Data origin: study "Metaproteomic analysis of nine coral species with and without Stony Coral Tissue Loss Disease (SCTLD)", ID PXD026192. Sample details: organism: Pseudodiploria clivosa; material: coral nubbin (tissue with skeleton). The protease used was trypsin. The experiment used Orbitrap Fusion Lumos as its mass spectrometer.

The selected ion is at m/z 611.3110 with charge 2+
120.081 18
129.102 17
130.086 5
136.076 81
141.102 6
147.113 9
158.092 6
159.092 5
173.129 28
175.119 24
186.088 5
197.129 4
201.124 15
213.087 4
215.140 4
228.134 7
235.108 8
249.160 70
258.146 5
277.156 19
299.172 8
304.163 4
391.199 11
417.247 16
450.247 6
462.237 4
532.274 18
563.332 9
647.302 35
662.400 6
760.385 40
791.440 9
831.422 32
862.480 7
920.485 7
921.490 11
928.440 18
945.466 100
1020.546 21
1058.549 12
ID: YLNALN[Deamidated]DIER
Certainty: almost certain, 99%
Mods: deamidation on N6 | Formula: C53H84N14O19 | Error: +3.1 ppm | Intensity explained: 72% | Bonds covered: 9 of 9 | Precursor neutral mass: 1220.607 Da | Order taken from the database: none
Explained peaks:
  945.47 y8+
  136.08 immonium Y
  249.16 a2+
  760.39 y6+
  647.30 y5+
  831.42 y7+
  175.12 y1+
  277.16 b2+
  928.44 y8-NH3+
  532.27 y4+
  417.25 y3+
  1058.55 y9+
  391.20 b3+
  299.17 internal-LNA
  228.13 internal-LN
  158.09 y1-NH3+
  186.09 internal-NA
  462.24 b4+
  304.16 y2+